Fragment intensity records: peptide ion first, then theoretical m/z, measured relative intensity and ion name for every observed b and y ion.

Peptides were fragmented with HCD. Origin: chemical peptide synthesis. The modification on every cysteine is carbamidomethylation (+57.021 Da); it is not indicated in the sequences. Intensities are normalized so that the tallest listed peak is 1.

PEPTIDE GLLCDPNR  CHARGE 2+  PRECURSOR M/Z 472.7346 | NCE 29
171.1128=0.25 (b2),
175.1190=0.06 (y1),
284.1969=0.08 (b3),
289.1619=0.01 (y2),
331.1398=0.09 (y5++),
386.2146=1.00 (y3),
387.6818=0.13 (y6++),
444.2238=0.01 (y7++),
444.2275=0.01 (b4),
501.2416=0.32 (y4),
661.2722=0.87 (y5),
774.3563=0.51 (y6)

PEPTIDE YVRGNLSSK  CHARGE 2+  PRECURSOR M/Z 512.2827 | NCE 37
147.1128=1.00 (y1),
234.1448=0.45 (y2),
263.1390=0.06 (b2),
321.1768=0.11 (y3),
419.2401=0.08 (b3),
590.3045=0.48 (b5),
605.3253=0.08 (y6),
703.3886=0.27 (b6),
790.4206=0.30 (b7),
877.4526=0.17 (b8)

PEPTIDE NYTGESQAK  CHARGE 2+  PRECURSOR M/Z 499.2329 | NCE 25
147.1128=0.03 (y1),
218.1499=0.03 (y2),
278.1135=0.37 (b2),
360.6798=0.02 (y7++),
379.1612=0.06 (b3),
433.2405=0.02 (y4),
442.2114=0.06 (y8++),
562.2831=0.03 (y5),
619.3046=0.44 (y6),
720.3522=1.00 (y7)

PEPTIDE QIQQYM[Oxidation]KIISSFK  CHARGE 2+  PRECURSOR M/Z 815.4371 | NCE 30
147.1128=0.69 (y1),
242.1499=0.40 (b2),
294.1812=0.39 (y2),
370.2085=0.15 (b3),
381.2133=0.41 (y3),
468.2453=1.00 (y4),
498.2671=0.09 (b4),
581.3293=0.59 (y5),
694.4134=0.28 (y6),
694.8658=0.28 (y11++),
751.4078=0.11 (y12++),
822.5084=0.12 (y7),
969.5438=0.22 (y8),
1132.6071=0.34 (y9),
1260.6656=0.15 (y10),
1388.7242=0.26 (y11)

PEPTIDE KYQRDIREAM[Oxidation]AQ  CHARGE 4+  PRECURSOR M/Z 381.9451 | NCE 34
147.0764=0.29 (y1),
363.8648=0.43 (b8+++),
387.5439=1.00 (b9+++),
436.5557=0.27 (b10+++),
545.2936=0.30 (b8++),
580.8122=0.77 (b9++),
654.3299=0.50 (b10++),
691.3522=0.16 (b5)